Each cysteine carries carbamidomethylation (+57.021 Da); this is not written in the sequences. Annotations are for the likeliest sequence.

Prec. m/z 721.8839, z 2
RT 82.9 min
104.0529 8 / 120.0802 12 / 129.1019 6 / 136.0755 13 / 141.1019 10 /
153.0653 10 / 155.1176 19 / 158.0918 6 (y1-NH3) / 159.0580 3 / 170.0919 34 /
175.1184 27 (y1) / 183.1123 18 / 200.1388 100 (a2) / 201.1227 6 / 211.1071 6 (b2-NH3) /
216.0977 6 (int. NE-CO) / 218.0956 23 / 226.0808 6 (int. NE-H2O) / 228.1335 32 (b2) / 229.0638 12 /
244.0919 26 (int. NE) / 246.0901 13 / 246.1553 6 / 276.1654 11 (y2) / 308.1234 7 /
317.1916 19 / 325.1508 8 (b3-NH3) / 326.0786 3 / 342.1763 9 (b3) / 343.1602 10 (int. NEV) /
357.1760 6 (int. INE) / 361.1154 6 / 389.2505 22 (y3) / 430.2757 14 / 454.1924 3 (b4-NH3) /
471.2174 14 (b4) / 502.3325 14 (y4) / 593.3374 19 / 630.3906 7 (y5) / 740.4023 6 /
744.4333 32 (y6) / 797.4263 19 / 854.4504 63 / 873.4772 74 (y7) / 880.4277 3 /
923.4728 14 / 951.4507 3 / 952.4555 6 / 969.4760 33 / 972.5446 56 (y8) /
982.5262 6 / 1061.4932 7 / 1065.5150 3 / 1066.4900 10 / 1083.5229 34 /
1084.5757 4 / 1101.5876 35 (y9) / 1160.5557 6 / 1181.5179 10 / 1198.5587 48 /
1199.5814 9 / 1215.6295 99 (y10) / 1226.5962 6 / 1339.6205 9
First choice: NINEVENQILTR
Chance of being right: 99%
Modifications: none
Calculated monoisotopic mass: 1441.7525 Da
Precursor error: +0.5 ppm
Intensity explained: 52%
Backbone bonds with an ion: 10 of 11
From protein: F-actin cross-linking protein (MEDL_7186, A0A8S3Q5J1)
Position in protein: 723-734
Measured neutral mass: 1441.753 Da
Order not shown by the fragments: N1-I2

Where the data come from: Species: Mytilus edulis. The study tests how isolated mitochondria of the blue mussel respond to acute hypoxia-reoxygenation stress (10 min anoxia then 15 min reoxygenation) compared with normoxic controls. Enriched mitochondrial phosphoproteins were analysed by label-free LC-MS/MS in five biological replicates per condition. Conditions of this sample: material: digestive gland mitochondria; extract: phosphoprotein enrichment; treatment: hypoxia-reoxygenation (10 min anoxia, 15 min reoxygenation). Proteins were digested with trypsin. Which instrument? Q Exactive.